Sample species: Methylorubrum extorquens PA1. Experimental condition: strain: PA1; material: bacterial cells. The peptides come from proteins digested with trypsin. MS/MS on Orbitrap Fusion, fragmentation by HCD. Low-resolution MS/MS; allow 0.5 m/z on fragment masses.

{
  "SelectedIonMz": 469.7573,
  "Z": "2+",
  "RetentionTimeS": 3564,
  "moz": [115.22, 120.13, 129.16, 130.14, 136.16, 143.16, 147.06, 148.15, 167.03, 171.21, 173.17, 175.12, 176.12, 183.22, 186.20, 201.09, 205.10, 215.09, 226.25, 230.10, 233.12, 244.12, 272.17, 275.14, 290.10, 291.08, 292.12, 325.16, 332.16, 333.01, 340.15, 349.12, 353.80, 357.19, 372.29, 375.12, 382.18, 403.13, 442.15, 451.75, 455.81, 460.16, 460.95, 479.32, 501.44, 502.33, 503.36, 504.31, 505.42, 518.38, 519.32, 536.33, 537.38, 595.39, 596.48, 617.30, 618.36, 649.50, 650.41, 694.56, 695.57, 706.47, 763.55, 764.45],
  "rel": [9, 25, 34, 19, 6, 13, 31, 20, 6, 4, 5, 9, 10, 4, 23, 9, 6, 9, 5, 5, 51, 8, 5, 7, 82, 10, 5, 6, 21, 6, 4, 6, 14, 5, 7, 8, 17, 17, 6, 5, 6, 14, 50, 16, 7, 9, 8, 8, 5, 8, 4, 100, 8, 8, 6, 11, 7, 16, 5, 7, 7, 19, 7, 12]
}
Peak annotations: 175.12: y1, 272.17: y2-H2O, 290.10: y2, 403.13: y3, 460.95: prec-H2O^2, 502.33: y4, 518.38: b5-H2O, 536.33: b5, 537.38: b5 iso1, 649.50: b6, 650.41: b6 iso1, 764.45: b7
Proposed peptide: AHVEVLDR
Chance of being right: 70%
Close rivals: anything else 30%